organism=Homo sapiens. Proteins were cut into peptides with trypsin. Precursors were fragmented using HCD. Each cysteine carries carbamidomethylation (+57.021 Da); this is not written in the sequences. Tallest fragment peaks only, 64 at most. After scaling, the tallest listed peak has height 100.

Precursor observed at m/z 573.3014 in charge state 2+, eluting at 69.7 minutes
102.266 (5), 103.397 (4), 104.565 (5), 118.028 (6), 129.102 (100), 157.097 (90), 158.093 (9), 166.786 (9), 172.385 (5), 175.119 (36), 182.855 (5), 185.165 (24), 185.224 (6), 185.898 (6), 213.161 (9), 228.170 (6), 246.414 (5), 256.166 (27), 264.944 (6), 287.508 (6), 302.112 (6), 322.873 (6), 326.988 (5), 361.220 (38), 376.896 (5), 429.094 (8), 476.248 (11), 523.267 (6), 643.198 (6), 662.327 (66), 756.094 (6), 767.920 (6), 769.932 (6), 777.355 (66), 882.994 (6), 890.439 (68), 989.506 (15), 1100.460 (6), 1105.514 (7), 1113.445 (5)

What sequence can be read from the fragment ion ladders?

Charge 2+ and m/z 573.3014 put the neutral mass of the precursor at 1144.588 Da.

y series, C-terminal residue first, counted from water plus a proton (19.018):
y1 175.119: +156.101 = R
y3 361.220: +186.101 = possibly S + V
y4 476.248: +115.028 = D
y5 662.327: +186.079 = W
y6 777.355: +115.028 = D
y7 890.439: +113.084 = L/I
y8 989.506: +99.067 = V
Last y ion to MH+: 156.09 = possibly R, or G + V

b ions read from the N-terminal end; the starting point is a proton (1.007):
b 157.097: +156.090 = possibly R, or G + V
b 256.166: +99.069 = V

Sequence with mass gaps: [156.090 Da]VLDWD[186.101 Da]R. Leu and Ile weigh the same, so both are written L.

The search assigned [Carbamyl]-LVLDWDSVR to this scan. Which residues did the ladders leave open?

- [Carbamyl]-L: calculated 156.090, observed 156.090
- SV: calculated 186.100, observed 186.101
Total: 1144.588 Da calculated, 1144.588 Da from the precursor.

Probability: 0.99
Labelled peaks:
| m/z | ion |
|---|---|
| 175.119 | y1 |
| 361.220 | y3 |
| 476.248 | y4 |
| 662.327 | y5 |
| 777.355 | y6 |
| 890.439 | y7 |
| 989.506 | y8 |
| 157.097 | b1 |
| 256.166 | b2 |
| 158.093 | y1-NH3 |
| 129.102 | a1 |
| 228.170 | a2 |
| 185.165 | internal-VL-CO |
| 213.161 | internal-VL |
| 302.112 | internal-DW |